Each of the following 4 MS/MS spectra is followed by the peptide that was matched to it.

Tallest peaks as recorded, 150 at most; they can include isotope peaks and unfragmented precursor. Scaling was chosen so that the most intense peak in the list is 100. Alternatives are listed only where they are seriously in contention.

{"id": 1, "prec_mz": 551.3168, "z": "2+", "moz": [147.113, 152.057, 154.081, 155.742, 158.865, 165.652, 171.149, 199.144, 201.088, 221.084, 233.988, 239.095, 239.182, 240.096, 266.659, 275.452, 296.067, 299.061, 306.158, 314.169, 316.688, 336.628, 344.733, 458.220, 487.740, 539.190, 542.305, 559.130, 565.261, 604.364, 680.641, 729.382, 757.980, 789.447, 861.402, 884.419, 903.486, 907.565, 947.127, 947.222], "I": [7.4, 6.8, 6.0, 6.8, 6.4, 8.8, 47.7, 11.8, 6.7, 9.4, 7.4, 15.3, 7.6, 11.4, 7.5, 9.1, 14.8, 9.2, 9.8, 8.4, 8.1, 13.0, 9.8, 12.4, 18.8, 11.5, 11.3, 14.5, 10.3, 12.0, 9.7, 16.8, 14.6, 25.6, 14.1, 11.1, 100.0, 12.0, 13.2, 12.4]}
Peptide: VVNGQTATIAK
Chance of being right: 90%
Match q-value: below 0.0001
Stretches of unproven order: G4-Q5, T6-A10
Fragment assignments: {"147.11": "y1", "604.36": "y6", "789.45": "y8", "903.49": "y9", "199.14": "b2", "171.15": "a2", "542.31": "precursor-H2O 2+"}

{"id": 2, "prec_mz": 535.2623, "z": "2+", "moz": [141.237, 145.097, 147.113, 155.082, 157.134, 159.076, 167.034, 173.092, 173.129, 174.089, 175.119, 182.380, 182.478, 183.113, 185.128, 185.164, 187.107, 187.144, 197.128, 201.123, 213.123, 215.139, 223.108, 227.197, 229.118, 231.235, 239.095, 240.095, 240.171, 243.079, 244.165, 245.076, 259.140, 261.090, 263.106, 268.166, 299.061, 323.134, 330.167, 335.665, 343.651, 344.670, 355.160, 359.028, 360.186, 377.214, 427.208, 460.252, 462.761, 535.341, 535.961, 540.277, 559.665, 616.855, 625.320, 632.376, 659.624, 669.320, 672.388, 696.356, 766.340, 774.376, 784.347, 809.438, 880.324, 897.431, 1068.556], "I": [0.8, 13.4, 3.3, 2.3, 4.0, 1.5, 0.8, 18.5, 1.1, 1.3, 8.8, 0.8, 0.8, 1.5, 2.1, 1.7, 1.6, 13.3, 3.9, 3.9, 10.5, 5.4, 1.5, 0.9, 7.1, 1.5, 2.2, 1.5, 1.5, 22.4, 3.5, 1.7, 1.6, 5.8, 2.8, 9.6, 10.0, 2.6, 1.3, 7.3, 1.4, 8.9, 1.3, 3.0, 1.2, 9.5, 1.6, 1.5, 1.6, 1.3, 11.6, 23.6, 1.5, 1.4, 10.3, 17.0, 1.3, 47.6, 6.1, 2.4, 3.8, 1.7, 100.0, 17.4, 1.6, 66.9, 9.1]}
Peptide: ATLDEYTTR
Chance of being right: 99%
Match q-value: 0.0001
Stretches of unproven order: A1-T2
Fragment assignments: {"175.12": "y1", "377.21": "y3", "540.28": "y4", "669.32": "y5", "784.35": "y6", "897.43": "y7", "173.09": "b2", "259.14": "y2-NH3", "360.19": "y3-NH3", "766.34": "y6-H2O", "155.08": "b2-H2O", "268.17": "b3-H2O", "145.10": "a2", "187.14": "internal TL-CO", "197.13": "internal TL-H2O", "201.12": "internal LD-CO", "215.14": "internal TL", "229.12": "internal LD", "245.08": "internal DE", "330.17": "internal TLD"}

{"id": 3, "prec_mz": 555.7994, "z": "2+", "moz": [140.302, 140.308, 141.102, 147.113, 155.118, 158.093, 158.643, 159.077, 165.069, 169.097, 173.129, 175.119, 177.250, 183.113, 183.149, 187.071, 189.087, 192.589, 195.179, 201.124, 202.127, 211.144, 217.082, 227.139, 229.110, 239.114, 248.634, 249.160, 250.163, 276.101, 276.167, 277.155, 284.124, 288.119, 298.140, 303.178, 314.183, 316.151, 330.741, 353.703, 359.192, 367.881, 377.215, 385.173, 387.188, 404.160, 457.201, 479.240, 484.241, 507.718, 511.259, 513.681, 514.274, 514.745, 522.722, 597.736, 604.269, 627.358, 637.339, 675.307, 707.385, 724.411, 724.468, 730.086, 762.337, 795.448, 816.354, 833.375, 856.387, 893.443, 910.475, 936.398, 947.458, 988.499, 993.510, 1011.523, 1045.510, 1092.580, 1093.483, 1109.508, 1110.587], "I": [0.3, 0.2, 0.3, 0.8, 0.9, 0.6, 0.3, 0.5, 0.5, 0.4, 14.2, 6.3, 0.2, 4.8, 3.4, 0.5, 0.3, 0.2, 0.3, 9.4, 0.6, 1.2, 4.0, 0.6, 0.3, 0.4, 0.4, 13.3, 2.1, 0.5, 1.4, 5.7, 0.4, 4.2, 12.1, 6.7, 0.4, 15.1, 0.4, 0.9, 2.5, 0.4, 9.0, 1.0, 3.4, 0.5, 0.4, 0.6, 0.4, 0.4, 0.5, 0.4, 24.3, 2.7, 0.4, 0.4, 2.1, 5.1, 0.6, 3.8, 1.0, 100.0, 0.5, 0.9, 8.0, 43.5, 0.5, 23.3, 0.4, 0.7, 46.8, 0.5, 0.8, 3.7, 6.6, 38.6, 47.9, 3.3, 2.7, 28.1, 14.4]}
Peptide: VTDAPIHTTR
Chance of being right: 99%
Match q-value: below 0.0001
Stretches of unproven order: none
Fragment assignments: {"175.12": "y1", "276.17": "y2", "377.22": "y3", "514.27": "y4", "627.36": "y5", "314.18": "y5 2+", "724.41": "y6", "795.45": "y7", "910.48": "y8", "1011.52": "y9", "201.12": "b2", "316.15": "b3", "387.19": "b4", "484.24": "b5", "158.09": "y1-NH3", "707.39": "y6-NH3", "353.70": "y6-H2O 2+", "893.44": "y8-NH3", "993.51": "y9-H2O", "183.11": "b2-H2O", "298.14": "b3-H2O", "173.13": "a2", "359.19": "a4", "1110.59": "precursor", "141.10": "internal AP-CO", "159.08": "internal DA-CO", "169.10": "internal AP", "183.15": "internal PI-CO", "187.07": "internal DA", "189.09": "internal TD-CO", "211.14": "internal PI", "217.08": "internal TD", "239.11": "internal HT", "284.12": "internal DAP", "288.12": "internal TDA", "385.17": "internal TDAP", "202.13": "b2 isotope"}

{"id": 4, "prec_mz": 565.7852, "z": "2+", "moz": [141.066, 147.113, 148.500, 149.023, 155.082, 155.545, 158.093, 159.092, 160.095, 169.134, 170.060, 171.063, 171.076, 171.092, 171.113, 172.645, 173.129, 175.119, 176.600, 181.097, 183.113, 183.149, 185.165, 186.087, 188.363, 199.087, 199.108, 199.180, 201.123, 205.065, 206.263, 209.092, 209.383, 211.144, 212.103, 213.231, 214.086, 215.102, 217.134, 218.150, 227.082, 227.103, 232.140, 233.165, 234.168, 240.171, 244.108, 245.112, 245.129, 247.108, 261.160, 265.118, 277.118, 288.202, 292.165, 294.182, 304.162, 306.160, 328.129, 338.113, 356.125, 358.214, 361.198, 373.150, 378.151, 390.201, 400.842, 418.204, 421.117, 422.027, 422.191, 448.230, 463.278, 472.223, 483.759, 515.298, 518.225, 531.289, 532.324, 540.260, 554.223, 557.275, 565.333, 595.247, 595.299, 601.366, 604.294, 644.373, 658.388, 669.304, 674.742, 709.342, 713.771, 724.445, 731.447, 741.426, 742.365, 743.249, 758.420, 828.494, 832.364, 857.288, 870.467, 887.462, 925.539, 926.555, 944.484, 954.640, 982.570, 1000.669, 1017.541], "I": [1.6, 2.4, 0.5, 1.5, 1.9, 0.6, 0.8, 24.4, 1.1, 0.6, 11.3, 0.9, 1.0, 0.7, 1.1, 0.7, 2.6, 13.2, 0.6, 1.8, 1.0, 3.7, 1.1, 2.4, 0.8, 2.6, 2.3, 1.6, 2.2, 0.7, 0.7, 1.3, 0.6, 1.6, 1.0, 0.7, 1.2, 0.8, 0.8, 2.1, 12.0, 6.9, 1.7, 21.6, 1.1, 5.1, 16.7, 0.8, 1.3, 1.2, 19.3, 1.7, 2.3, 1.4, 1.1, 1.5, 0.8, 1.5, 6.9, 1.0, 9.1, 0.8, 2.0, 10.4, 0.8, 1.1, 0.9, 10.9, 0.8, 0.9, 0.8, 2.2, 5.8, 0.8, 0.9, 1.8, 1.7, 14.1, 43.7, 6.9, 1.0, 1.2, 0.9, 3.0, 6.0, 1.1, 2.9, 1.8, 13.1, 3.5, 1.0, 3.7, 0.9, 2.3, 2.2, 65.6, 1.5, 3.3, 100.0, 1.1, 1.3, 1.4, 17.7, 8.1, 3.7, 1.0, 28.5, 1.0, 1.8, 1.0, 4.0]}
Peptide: WGEPEPFLR
Chance of being right: 99%
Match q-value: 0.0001
Stretches of unproven order: P4-E5, P6-F7
Fragment assignments: {"175.12": "y1", "288.20": "y2", "532.32": "y4", "758.42": "y6", "887.46": "y7", "944.48": "y8", "244.11": "b2", "373.15": "b3", "158.09": "y1-NH3", "515.30": "y4-NH3", "557.28": "precursor-NH3 2+", "199.11": "internal EP-CO", "209.09": "internal EP-H2O", "217.13": "internal PF-CO", "227.10": "internal EP", "233.17": "internal FL-CO", "245.13": "internal PF", "261.16": "internal FL", "358.21": "internal PFL", "159.09": "immonium W", "160.10": "immonium W isotope", "234.17": "internal FL-CO isotope", "245.11": "b2 isotope"}

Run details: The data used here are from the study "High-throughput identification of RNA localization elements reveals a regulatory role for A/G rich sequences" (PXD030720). Source organism: Mus musculus. Protein digestion was performed with trypsin. The mass spectrometer used for acquisition was Q Exactive HF. Note that fragments of known charge are reported as if singly charged.